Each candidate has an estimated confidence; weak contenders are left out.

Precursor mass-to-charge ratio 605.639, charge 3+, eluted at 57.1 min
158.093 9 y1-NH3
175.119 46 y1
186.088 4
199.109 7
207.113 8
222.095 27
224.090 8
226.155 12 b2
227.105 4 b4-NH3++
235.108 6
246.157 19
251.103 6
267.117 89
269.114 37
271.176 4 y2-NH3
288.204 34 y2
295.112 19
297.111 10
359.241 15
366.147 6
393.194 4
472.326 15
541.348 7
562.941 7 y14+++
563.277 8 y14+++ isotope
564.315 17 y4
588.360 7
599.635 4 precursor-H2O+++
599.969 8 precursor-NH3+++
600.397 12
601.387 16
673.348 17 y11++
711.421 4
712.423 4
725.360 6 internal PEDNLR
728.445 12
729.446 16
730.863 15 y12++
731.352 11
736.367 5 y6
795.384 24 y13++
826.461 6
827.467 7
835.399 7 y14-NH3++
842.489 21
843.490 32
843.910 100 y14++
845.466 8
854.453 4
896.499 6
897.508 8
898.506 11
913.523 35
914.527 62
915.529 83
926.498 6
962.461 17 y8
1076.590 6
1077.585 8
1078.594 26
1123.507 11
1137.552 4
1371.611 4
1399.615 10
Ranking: {"KPEDNLRPEGDFEIR": "99%"}
Modified residues: none; Bond coverage: 9 of 14; Neutral mass: 1813.895 Da; Residues the ladder does not order: N5-R7, P8-E9, G10-D11, F12-E13

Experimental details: The sample was sourced from Bombyx mori. The sample: material: whole animal; time: pupa, day 3 post-pupation; stage: pupa. Proteolysis: trypsin. Spectra were recorded on Orbitrap Exploris 480 using HCD fragmentation.